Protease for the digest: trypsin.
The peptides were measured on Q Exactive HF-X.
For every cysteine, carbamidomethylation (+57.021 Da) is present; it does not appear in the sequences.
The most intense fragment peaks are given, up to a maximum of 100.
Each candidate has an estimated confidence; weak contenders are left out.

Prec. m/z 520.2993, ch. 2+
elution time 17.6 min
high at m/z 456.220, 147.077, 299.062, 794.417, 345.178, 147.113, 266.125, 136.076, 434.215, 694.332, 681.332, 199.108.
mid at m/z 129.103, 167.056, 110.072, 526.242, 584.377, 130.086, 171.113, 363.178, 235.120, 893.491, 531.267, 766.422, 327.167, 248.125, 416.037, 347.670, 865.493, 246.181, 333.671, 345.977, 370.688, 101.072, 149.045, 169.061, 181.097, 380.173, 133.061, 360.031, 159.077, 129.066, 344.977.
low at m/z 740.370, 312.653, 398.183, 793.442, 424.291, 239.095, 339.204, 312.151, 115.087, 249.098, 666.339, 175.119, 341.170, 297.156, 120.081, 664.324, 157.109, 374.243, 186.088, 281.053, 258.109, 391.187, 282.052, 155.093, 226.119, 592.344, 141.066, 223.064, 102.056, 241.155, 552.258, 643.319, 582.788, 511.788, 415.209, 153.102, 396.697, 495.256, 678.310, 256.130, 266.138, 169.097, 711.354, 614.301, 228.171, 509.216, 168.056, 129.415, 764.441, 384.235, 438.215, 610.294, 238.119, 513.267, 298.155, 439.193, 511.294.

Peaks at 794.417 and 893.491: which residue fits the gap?
Observed difference: 99.074. Matching residue: valine (V). Residue mass: 99.068.

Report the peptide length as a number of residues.
A total of 10 residues.

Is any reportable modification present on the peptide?
No, none to report.

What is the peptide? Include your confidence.
RPSDPGALVK
Confidence: 0.99

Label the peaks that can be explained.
[(147.11, "y1"), (246.18, "y2"), (584.38, "y6"), (456.22, "b4"), (610.29, "b6"), (681.33, "b7"), (341.17, "b7 2+"), (794.42, "b8"), (893.49, "b9"), (129.10, "y1-H2O"), (130.09, "y1-NH3"), (228.17, "y2-H2O"), (439.19, "b4-NH3"), (766.42, "a8"), (865.49, "a9"), (511.29, "precursor-H2O 2+"), (511.79, "precursor-NH3 2+"), (226.12, "int PGA"), (339.20, "int PGAL")]

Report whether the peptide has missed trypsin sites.
Missed cleavages: none.

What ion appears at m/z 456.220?
The annotation at m/z 456.220 is b4, which stands for the first 4 residues (RPSD), charge 1+.

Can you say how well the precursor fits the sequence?
Calculated m/z: 520.2984; error: +1.8 ppm.

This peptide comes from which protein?
Probable monoacyl phosphatidylinositol tetramannoside-binding protein LpqW (lpqW, P9WGU7, Mycobacterium tuberculosis), residues 541 to 550.